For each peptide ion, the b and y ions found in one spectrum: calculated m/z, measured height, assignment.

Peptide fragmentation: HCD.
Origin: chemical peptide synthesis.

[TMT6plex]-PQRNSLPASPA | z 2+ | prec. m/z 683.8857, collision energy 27
187.108 57 y2
274.140 19 y3
406.732 3 b5(2+)
442.230 39 y5
463.274 11 b6(2+)
511.801 6 b7(2+)
547.319 16 b8(2+)
555.314 3 y6
590.835 100 b9(2+)
611.383 2 b3
639.362 6 b10(2+)
725.426 2 b4
812.458 2 b5
925.542 30 b6
1093.632 8 b8
1180.664 21 b9

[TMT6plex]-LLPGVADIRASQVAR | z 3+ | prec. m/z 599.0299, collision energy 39
175.119 12 y1
246.156 1 y2
343.254 15 b1
394.230 2 y7(2+)
450.772 100 y8(2+)
456.338 19 b2
560.315 2 y5
610.413 5 b4
631.352 5 y6
670.376 6 y13(2+)
709.481 2 b5
725.933 2 b12(2+)
726.918 3 y14(2+)
775.467 1 b13(2+)
810.985 1 b14(2+)
895.545 7 b7

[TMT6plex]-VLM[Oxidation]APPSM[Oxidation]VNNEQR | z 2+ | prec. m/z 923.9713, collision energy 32
175.119 19 y1
303.178 35 y2
329.239 100 b1
432.220 3 y3
442.323 70 b2
545.751 1 y9(2+)
546.263 5 y4
589.358 54 b3
594.277 19 y10(2+)
660.395 69 b4
757.448 3 b5
759.374 7 y6
906.410 2 y7
941.533 5 b7
993.442 2 y8
1090.495 8 y9
1187.547 53 y10
1258.584 16 y11
1405.620 4 y12
1415.722 1 b11
1518.704 6 y13
1544.765 3 b12

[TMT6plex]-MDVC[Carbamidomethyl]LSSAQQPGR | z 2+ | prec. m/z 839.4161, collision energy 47
175.119 32 y1
232.140 2 y2
329.193 30 y3
361.211 18 b1
457.252 3 y4
476.238 100 b2
575.306 25 b3
585.310 3 y5
656.347 5 y6
735.337 37 b4
743.379 4 y7
848.421 10 b5
935.453 7 b6
943.496 3 y9
1022.485 3 b7
1093.522 2 b8
1103.526 2 y10
1202.595 4 y11

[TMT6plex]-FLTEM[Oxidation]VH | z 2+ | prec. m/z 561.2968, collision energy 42
156.077 100 y1
255.145 8 y2
377.239 21 b1
490.323 22 b2
591.370 19 b3
720.413 58 b4
867.448 6 b5